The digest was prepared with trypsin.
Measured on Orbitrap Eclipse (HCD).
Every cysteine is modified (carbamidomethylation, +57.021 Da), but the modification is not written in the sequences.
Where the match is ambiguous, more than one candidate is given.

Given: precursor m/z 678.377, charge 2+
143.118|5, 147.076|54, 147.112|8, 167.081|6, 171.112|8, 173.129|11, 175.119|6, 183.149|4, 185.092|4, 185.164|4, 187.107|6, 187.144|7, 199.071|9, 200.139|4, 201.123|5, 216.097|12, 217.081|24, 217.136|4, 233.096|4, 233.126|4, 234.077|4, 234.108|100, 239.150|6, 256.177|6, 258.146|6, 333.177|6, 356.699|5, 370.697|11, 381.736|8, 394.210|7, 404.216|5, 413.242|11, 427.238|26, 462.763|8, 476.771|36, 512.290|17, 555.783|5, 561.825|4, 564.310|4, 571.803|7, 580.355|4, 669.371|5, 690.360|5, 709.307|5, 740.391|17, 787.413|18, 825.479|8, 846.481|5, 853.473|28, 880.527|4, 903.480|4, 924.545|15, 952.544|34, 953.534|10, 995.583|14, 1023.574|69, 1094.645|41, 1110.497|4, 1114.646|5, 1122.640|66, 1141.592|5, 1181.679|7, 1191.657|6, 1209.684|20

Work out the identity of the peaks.
147.08 y(1); 234.11 y(2); 333.18 y(3); 404.22 y(4); 256.18 b(2); 580.36 b(5); 740.39 b(6); 370.70 b(6)++; 853.47 b(7); 427.24 b(7)++; 952.54 b(8); 476.77 b(8)++; 1023.57 b(9); 512.29 b(9)++; 1122.64 b(10); 561.83 b(10)++; 1209.68 b(11); 216.10 y(2)-H2O; 217.08 y(2)-NH3; 239.15 b(2)-NH3; 1191.66 b(11)-H2O; 825.48 a(7); 924.55 a(8); 995.58 a(9); 1094.65 a(10); 1181.68 a(11); 669.37 prec-H2O++; 143.12 internal VA-CO; 171.11 internal VA; 187.11 internal VS; 258.15 internal AVS

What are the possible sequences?
VRPLNCIVAVSQ [secure, 99%]

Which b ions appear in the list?
b2, b5, b6, b7, b8, b9, b10 and b11.

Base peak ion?
The peak at m/z 234.108 is the ion y(2), which here means the last 2 residues (SQ), charge 1+.

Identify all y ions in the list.
y1, y2, y3 and y4.